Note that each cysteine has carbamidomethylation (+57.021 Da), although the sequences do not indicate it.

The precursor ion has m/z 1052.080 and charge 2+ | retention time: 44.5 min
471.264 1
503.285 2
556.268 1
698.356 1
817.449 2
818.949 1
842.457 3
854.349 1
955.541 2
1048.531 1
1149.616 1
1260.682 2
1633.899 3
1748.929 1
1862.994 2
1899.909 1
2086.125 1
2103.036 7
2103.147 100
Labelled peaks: 503.285 y4, 698.356 b6, 817.449 y14^2, 842.457 y7, 955.541 y8, 1633.899 y14, 1748.929 y15, 2103.147 prec
Candidate: IQIDPMITHVLPLEEINK (prob. 0.90)
Chemical formula: C95H159N23O28S; Calculated monoisotopic mass: 2102.1446 Da; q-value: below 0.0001; Organism: Caulobacter vibrioides; Residues whose order the peaks leave open: I1-I3, P5-M6, I7-V10, P12-E14, E15-K18

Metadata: The sample comes from Caulobacter vibrioides NA1000. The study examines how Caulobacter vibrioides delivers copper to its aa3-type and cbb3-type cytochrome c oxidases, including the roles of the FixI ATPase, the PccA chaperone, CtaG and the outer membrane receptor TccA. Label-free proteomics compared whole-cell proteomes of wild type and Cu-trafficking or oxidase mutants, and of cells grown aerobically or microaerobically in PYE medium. Conditions of this sample: strain: NA1000; material: whole cells. Peptides were produced with trypsin as the protease. The measurements were made on timsTOF Pro.